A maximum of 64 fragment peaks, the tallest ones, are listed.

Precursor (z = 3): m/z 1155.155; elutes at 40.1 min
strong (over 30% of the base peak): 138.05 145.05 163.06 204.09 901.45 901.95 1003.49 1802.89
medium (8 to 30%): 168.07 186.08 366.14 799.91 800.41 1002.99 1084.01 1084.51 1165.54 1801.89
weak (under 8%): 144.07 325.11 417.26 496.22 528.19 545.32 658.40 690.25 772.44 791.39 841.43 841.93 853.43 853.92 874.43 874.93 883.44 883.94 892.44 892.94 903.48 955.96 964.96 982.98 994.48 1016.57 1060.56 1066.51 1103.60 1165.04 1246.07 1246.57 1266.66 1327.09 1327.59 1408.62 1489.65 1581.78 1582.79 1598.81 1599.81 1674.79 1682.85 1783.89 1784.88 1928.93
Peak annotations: y3 +NRK = 417.26, y4 +Q = 545.32, y5 +L = 658.40, y6 +N = 772.44, y7 +M = 903.48, y8 +I = 1016.57, y9 +S = 1103.60, y10 +Y = 1266.66, b4 = 496.22, b10-NH3 = 1165.54, ox HexNAc fragment = 138.05, ox HexNAc fragment = 144.07, ox HexNAc-2H2O = 168.07, ox HexNAc-H2O = 186.08, ox HexNAc = 204.09, ox HexHexNAc = 366.14, ox Hex2HexNAc = 528.19, Y0^2 = 799.91, Y1^2 = 901.45, Y2^2 = 1002.99, Y3^2 = 1084.01, Y4^2 = 1165.04, Y5^2 = 1246.07, Y0 = 1598.81, Y1 = 1801.89, Y0^2 13C = 800.41, Y1^2 13C = 901.95, Y2^2 13C = 1003.49, Y0 13C = 1599.81, Y1 13C = 1802.89
Candidates:
- FAN[Glycan:HexNAc2Hex9]YSIMNLQNRK (confidence 90%)
Calculated monoisotopic mass: 3462.4377 Da
Matched intensity: 72%
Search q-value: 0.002
Precursor neutral mass: 3462.443 Da

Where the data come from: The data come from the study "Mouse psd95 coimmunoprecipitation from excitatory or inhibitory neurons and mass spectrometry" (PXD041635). This sample is of Mus musculus origin. Conditions of this sample: genotype: PSD95-GFP knock-in, Cre in CaMKII excitatory neurons; neuron type: excitatory; extract: GFP nanobody pull-down of PSD95 complexes. The protease used was trypsin. Recorded with HCD fragmentation (instrument: LTQ).